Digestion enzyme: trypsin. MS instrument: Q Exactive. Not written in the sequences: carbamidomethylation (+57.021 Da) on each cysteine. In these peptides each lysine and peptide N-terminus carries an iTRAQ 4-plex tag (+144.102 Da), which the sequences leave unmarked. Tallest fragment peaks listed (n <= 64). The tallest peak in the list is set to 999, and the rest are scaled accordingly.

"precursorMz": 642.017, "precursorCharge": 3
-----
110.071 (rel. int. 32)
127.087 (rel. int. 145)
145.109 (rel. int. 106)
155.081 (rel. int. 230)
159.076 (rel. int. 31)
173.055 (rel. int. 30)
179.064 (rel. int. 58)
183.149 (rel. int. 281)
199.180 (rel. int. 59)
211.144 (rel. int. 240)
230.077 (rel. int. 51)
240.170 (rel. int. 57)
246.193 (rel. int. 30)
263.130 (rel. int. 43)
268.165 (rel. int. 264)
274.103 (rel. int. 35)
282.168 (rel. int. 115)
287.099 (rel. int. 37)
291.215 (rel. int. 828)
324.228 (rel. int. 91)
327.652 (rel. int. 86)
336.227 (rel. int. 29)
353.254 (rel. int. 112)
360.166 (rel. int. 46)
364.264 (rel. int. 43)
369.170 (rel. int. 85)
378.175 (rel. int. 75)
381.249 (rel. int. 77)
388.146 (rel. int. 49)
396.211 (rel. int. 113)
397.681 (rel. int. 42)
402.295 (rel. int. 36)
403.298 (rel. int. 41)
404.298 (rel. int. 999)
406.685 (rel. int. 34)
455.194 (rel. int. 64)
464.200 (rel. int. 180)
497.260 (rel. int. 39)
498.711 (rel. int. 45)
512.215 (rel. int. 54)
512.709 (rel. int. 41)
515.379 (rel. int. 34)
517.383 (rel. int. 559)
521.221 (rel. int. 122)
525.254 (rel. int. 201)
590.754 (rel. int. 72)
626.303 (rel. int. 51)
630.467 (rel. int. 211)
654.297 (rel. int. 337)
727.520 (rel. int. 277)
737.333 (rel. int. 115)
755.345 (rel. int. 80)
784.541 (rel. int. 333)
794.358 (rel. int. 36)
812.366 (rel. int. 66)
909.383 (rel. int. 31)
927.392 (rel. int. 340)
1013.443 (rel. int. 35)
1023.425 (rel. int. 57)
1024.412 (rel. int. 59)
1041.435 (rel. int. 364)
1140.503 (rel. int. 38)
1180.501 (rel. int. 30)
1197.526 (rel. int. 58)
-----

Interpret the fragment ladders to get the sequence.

With a charge of 3+, the precursor at m/z 642.017 amounts to 1923.029 Da as a neutral molecule.

Series: y; read from: C-terminus; start: water plus a proton (19.018):
y1 291.215: +272.197 = K(+144.10)
y2 404.298: +113.083 = L/I
y3 517.383: +113.085 = L/I
y4 630.467: +113.084 = L/I
y5 727.520: +97.053 = P
y6 784.541: +57.021 = G
Intact peptide (MH+) less the final y ion: 1139.50 = a gap of unknown composition

b ions in order from the N-terminus, measured from a proton (1.007):
b1 282.168: +281.161 = H with the terminal +144.10
b2 396.211: +114.043 = N
b3 525.254: +129.043 = E
b4 654.297: +129.043 = E
b5 755.345: +101.048 = T
b6 812.366: +57.021 = G
b7 927.392: +115.026 = D
b8 1041.435: +114.043 = N
b9 1140.503: +99.068 = V
b10 1197.526: +57.023 = G

We match the spectrum to HNEETGDNVGPLIIK, calculated mass 1923.031 Da. Caveat: nothing in these steps tells L from I.

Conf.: 0.99
Ions assigned: 110.071 immonium H; 127.087 GP-CO internal; 145.109 intact tag; 155.081 GP internal; 159.076 TG internal; 173.055 GD internal; 183.149 PL-CO internal; 211.144 PL internal; 230.077 DN internal; 263.130 b3++; 268.165 GPL internal; 274.103 TGD internal; 282.168 b1; 287.099 GDN internal; 291.215 y1; 324.228 PLI internal; 327.652 b4++; 364.264 y5++; 369.170 b5-H2O++; 378.175 b5++; 381.249 GPLI internal; 388.146 TGDN internal; 396.211 b2; 397.681 b6-H2O++; 404.298 y2; 406.685 b6++; 455.194 b7-H2O++; 464.200 b7++; 497.260 a3; 512.215 b8-H2O++; 512.709 b8-NH3++; 517.383 y3; 521.221 b8++; 525.254 b3; 590.754 b10-NH3++; 626.303 a4; 630.467 y4; 654.297 b4; 727.520 y5; 737.333 b5-H2O; 755.345 b5; 784.541 y6; 794.358 b6-H2O; 812.366 b6; 909.383 b7-H2O; 927.392 b7; 1013.443 a8; 1023.425 b8-H2O; 1024.412 b8-NH3; 1041.435 b8; 1140.503 b9; 1180.501 b10-NH3; 1197.526 b10